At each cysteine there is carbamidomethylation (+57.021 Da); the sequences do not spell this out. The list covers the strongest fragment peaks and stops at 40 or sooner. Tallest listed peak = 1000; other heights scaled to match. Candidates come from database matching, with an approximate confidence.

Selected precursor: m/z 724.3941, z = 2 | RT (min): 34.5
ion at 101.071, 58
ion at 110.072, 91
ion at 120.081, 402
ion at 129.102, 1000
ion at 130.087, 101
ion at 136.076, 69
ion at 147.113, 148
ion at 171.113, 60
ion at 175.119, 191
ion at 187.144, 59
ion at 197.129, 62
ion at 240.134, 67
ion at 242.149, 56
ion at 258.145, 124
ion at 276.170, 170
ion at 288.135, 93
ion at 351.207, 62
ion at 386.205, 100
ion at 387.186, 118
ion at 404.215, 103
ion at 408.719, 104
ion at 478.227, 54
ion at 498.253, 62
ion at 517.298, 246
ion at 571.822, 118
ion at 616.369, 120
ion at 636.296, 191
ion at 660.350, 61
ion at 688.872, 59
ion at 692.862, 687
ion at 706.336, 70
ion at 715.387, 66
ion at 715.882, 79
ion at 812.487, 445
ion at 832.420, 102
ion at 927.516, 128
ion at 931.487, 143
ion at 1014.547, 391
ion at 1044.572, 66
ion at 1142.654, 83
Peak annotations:
147.11: y1 +K
404.22: y3 +QE
517.30: y4 +L
616.37: y5 +V
812.49: y7 +PV
927.52: y8 +D
1014.55: y9 +S
571.82: y10^2+ +K
688.87: y12^2+ +SF
636.30: b6
832.42: b8 +PV
931.49: b9 +V
1044.57: b10 +L
129.10: y1-H2O
130.09: y1-NH3
258.15: y2-H2O
386.21: y3-H2O
387.19: y3-NH3
288.14: b3-H2O
715.39: p-H2O^2+
715.88: p-NH3^2+
197.13: internal PV
242.15: internal LQ
276.17: internal FK
478.23: internal FKSD
101.07: Q immonium
120.08: F immonium
Interpretation: ASFKSDPVVLQEK - 99%
Modified residues: none
Formula: C65H106N16O21
Error: +1.2 ppm
Cleavages seen: 9 of 12
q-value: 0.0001
Precursor neutral mass: 1446.774 Da
Residues whose order the peaks leave open: S2-F3, P7-V8, Q11-E12

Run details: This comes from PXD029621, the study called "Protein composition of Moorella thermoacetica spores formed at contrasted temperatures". Organism of origin: Moorella thermoacetica ATCC 39073. The sample: strain: ATCC 39073; material: spores; treatment: sporulation at 55 °C; medium: meat liver agar; extract: total spore protein extract. The proteins underwent trypsin digestion. Fragmentation by HCD; spectra measured on Exactive Plus.